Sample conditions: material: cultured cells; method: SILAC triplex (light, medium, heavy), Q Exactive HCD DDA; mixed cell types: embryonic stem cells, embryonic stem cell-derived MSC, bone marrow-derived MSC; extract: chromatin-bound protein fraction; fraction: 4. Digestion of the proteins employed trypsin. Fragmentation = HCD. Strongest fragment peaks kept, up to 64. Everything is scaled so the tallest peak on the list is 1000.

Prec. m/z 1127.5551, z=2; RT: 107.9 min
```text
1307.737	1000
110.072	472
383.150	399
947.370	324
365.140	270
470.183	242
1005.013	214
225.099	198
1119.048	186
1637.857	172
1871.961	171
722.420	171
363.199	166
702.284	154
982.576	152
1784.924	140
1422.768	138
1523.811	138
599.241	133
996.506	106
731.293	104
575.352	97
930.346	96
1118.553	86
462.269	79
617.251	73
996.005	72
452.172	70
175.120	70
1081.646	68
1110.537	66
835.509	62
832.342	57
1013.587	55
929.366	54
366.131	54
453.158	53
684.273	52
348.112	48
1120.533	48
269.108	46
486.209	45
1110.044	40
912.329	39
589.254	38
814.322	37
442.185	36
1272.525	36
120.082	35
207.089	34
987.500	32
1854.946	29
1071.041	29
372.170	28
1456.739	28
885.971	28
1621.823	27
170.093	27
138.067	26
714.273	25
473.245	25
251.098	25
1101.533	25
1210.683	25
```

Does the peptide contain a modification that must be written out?
No, nothing to report.

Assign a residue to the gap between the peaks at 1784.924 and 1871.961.
gap=87.037; residue=serine (S); residue mass=87.032

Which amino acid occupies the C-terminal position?
Arginine (R)

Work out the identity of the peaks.
175.120 is y1 | 363.199 is y3 | 462.269 is y4 | 575.352 is y5 | 722.420 is y6 | 835.509 is y7 | 982.576 is y8 | 1081.646 is y9 | 1210.683 is y10 | 1307.737 is y11 | 1422.768 is y12 | 1523.811 is y13 | 1637.857 is y14 | 1784.924 is y15 | 1871.961 is y16 | 1005.013 is y17^2+ | 383.150 is b3 | 470.183 is b4 | 617.251 is b5 | 731.293 is b6 | 832.342 is b7 | 947.370 is b8 | 1272.525 is b11 | 1854.946 is y16-17 | 996.005 is y17-18^2+ | 996.506 is y17-17^2+ | 365.140 is b3-18 | 452.172 is b4-18 | 453.158 is b4-17 | 599.241 is b5-18 | 714.273 is b6-17 | 929.366 is b8-18 | 930.346 is b8-17 | 442.185 is a4 | 589.254 is a5 | 1118.553 is precursor-18^2+ | 1119.048 is precursor-17^2+ | 207.089 is int HS-18 | 225.099 is int HS | 269.108 is int MH | 372.170 is int HSF | 486.209 is int HSFN | 110.072 is imm(H) | 120.082 is imm(F)

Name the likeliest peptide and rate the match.
NMHSFNTDPEVFIFLVSTR
Match confidence: 0.99
Alternative assignments: n/a

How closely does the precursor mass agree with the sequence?
By calculation the m/z is 1127.5517, which means an error of +3.0 ppm.